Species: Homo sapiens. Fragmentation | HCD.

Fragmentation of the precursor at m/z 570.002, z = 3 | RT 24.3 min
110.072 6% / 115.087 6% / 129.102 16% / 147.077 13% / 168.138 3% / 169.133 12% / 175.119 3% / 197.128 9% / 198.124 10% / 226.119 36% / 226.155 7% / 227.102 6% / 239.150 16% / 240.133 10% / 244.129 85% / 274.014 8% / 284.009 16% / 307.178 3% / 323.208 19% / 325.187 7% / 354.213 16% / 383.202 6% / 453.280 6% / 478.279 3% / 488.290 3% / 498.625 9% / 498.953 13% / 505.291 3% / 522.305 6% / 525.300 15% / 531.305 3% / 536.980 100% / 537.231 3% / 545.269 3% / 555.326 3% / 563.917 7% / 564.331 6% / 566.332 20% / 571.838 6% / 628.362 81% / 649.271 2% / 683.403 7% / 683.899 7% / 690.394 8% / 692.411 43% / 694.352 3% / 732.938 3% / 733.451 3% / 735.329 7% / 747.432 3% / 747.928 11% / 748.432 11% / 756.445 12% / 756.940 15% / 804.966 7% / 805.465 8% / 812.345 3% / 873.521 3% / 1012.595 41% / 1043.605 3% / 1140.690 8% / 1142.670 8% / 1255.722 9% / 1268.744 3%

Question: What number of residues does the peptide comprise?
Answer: Peptide length = 15 residues.

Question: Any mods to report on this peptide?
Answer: Nope.

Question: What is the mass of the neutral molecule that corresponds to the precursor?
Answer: Mass (neutral) 1706.984 Da, computed as (m/z − 1.00728) × 3.

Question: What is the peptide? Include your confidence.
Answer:
#1 VPQKPERPPLPPKPQ (prob. 0.99)

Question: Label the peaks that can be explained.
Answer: 536.98 y14+++; 244.13 y2; 628.36 y11++; 692.41 y12++; 1012.60 y9-NH3; 226.12 y2-H2O; 566.33 y5; 323.21 internal PPK; 354.21 y3-H2O; 756.94 y13++ 13C; 147.08 y1; 169.13 a2; 756.45 y13++; 748.43 y13-NH3++ 13C; 747.93 y13-NH3++; 197.13 b2; 1255.72 y11; 690.39 internal PERPPL; 805.47 y14++ 13C; 1142.67 b10; 683.90 y12-NH3++; 683.40 y12-H2O++; 804.97 y14++; 226.16 internal KP; 325.19 b3; 571.84 b10++; 227.10 y2-NH3; 453.28 b4; 383.20 internal PER; 564.33 p-NH3+++; 873.52 y8; 307.18 b3-H2O; 747.43 y13-H2O++; 732.94 b13++